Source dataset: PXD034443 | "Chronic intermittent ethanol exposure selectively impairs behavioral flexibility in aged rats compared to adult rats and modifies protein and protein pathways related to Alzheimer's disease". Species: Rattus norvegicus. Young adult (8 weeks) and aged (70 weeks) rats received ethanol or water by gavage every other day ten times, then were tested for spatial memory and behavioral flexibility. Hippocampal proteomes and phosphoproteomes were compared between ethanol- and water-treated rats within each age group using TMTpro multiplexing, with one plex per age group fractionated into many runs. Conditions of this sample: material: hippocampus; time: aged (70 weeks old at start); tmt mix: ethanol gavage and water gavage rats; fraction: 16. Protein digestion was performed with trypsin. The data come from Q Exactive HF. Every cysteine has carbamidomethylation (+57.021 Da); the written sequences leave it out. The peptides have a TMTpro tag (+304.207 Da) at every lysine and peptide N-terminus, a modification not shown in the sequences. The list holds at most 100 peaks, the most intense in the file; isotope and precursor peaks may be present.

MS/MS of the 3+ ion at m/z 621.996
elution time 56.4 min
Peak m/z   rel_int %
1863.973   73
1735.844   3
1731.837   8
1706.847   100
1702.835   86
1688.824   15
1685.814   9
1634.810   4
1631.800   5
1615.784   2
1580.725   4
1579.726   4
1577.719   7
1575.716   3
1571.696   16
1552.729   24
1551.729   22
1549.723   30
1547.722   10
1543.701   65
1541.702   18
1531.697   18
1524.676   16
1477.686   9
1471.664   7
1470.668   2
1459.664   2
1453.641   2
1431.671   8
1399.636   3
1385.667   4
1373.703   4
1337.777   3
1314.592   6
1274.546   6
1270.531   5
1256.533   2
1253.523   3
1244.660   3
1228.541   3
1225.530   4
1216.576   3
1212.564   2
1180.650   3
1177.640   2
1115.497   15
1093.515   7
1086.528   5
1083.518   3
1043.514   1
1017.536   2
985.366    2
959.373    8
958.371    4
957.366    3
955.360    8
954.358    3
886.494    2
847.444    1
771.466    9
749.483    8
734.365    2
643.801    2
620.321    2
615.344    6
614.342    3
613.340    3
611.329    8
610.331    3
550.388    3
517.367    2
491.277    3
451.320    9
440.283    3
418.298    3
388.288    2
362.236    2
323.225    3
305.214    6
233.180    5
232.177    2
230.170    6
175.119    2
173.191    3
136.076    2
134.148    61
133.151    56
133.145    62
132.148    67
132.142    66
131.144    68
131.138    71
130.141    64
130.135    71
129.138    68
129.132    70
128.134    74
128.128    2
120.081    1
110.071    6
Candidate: GEENLMDAQVK + a sodium ion in place of a proton (+21.982 Da) (site open) - about even, 40%
Measured neutral mass: 1862.966 Da
What each peak is: [(128.13, "tag reporter"), (128.13, "tag reporter"), (129.13, "tag reporter"), (129.14, "tag reporter"), (130.14, "tag reporter"), (130.14, "tag reporter"), (131.14, "tag reporter"), (131.14, "tag reporter"), (132.14, "tag reporter"), (132.15, "tag reporter"), (133.15, "tag reporter"), (133.15, "tag reporter"), (134.15, "tag reporter"), (305.21, "tag ion"), (362.24, "b1"), (451.32, "y1"), (491.28, "b2"), (550.39, "y2"), (620.32, "b3"), (734.37, "b4"), (749.48, "y4"), (847.44, "b5"), (886.49, "y5"), (1017.54, "y6"), (1115.50, "b7"), (1244.66, "y8"), (1314.59, "b9"), (1373.70, "y9"), (1863.97, "p")]